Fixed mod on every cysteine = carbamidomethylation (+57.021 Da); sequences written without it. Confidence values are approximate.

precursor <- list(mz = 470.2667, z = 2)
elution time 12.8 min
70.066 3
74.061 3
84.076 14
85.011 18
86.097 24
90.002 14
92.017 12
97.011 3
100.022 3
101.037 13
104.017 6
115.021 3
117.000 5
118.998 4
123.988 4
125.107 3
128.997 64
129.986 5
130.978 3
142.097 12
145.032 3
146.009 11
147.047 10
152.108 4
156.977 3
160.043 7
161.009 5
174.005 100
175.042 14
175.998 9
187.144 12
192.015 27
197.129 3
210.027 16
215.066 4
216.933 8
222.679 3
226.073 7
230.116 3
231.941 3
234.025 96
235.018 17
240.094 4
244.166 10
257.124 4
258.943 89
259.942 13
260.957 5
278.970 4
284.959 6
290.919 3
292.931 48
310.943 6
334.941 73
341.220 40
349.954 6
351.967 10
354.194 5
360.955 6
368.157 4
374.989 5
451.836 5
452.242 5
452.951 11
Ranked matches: {"LTQQQPPK": 0.85}
Calculated mass: 938.5185 Da
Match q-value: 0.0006
From protein: Choline binding protein A (cbpA, A0A0H2US50)
Interpreted peaks: 70.07 is imm. P, 74.06 is imm. T, 86.10 is imm. L/I, 187.14 is a2, 197.13 is b2-H2O, 244.17 is y2, 341.22 is y3, 452.24 is y4-NH3

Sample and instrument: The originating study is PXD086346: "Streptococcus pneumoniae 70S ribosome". Material from Streptococcus pneumoniae TIGR4 was analysed. Recorded for this sample: strain: TIGR4; material: purified 70S ribosome; genotype: wild type; extract: in-gel trypsin digest, three gel slices. The digestion used trypsin. Mass spectrometer: Q Exactive HF.